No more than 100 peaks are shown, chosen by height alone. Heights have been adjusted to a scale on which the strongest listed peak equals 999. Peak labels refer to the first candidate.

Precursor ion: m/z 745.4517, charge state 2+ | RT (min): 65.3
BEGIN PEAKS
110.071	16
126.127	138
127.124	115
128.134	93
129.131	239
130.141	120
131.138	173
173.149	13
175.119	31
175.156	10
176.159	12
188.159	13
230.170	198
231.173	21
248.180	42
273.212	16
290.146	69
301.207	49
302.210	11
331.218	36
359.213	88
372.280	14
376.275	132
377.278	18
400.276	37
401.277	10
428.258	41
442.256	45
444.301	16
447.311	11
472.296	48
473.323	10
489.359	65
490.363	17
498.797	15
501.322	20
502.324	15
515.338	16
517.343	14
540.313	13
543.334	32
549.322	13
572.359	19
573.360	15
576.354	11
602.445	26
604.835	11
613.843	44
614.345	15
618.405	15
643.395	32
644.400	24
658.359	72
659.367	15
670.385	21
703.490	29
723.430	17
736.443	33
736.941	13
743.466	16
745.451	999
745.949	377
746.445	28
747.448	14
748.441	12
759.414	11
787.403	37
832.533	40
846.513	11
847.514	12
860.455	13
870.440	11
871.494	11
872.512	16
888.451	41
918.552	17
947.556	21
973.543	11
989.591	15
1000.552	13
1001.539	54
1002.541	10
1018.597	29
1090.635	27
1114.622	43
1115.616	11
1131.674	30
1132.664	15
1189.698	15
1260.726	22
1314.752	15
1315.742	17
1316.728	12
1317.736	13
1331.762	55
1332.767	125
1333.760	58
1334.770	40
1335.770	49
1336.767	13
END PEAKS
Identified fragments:
- 376.275: y1 +K[TMT6plex]
- 489.359: y2 +L
- 602.445: y3 +L
- 703.490: y4 +T
- 832.533: y5 +E
- 947.556: y6 +D
- 1018.597: y7 +A
- 1131.674: y8 +L
- 359.213: b1 +[TMT6plex]-Q[Deamidated]
- 472.296: b2 +L
- 543.334: b3 +A
- 658.359: b4 +D
- 787.403: b5 +E
- 888.451: b6 +T
- 1001.539: b7 +L
- 1114.622: b8 +L
- 870.440: b6-H2O
- 331.218: a1
- 444.301: a2
- 515.338: a3
- 860.455: a6
- 973.543: a7
- 736.443: precursor-H2O^2
- 745.451: precursor^2
- 230.170: tag ion
- 126.127: reporter ion
- 127.124: reporter ion
- 128.134: reporter ion
- 129.131: reporter ion
- 130.141: reporter ion
- 131.138: reporter ion
- 231.173: tag ion M+1
- 377.278: y1 M+1
- 490.363: y2 M+1
- 659.367: b4 M+1
- 736.941: precursor-H2O^2 M+1
- 745.949: precursor^2 M+1
- 746.445: precursor^2 M+2
- 1002.541: b7 M+1
- 1115.616: b8 M+1
Match: [TMT6plex]-Q[Deamidated]LADETLLK[TMT6plex] (high)
Modifications: a TMT 6/10/11-plex tag on the N-terminus, deamidation on Q1 and a TMT 6/10/11-plex tag on K9; Calculated monoisotopic mass: 1488.8805 Da; Explained intensity: 72%; Cleavages seen: 8 of 8; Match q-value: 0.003; Precursor neutral mass: 1488.889 Da; Residues whose order the peaks leave open: none

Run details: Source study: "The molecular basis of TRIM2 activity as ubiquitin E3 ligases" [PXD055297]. The study's record names Homo sapiens and Mus musculus. Sample details: method: TMT isobaric labelling, high pH reversed-phase fractionation, nanoLC-MS/MS DDA; fraction: fraction 11. enzyme=trypsin. MS2 fragmentation method: HCD.